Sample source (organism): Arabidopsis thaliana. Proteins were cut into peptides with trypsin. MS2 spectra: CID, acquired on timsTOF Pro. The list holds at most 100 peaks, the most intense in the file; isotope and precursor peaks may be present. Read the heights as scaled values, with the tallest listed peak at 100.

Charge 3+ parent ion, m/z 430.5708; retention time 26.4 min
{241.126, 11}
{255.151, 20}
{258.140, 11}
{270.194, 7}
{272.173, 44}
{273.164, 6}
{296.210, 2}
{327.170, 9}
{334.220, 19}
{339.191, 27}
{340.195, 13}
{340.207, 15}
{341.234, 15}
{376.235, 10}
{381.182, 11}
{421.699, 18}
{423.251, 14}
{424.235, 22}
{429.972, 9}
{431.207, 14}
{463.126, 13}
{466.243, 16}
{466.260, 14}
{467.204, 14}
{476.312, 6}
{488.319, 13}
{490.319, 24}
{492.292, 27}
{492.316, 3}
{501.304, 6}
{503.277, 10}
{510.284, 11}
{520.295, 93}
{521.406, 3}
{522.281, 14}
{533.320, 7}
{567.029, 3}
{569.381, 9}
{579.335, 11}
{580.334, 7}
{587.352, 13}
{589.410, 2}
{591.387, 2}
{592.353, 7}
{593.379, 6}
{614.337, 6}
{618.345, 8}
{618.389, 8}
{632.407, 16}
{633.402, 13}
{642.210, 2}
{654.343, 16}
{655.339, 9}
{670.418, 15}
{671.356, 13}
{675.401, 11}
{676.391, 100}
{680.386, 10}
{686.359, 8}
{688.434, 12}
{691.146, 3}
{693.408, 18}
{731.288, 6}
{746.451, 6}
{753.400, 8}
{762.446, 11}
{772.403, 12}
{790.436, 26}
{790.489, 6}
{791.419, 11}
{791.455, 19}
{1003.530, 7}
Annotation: 676.39 [b6] | 520.30 [b4] | 272.17 [y2] | 790.44 [b7] | 255.15 [y2-NH3] | 654.34 [y6-NH3] | 340.21 [b3-NH3] | 671.36 [y6] | 503.28 [b4-NH3] | 753.40 [y7-NH3] | 614.34 [y5]
Proposed sequence: TRVYVGNLDPR (99%)
Chemical formula: C56H92N18O17; Theoretical neutral mass: 1288.6888 Da; Error: +1.4 ppm; Bonds covered: 5 of 10; Residues the ladder does not order: T1-Y4, L8-D9, P10-R11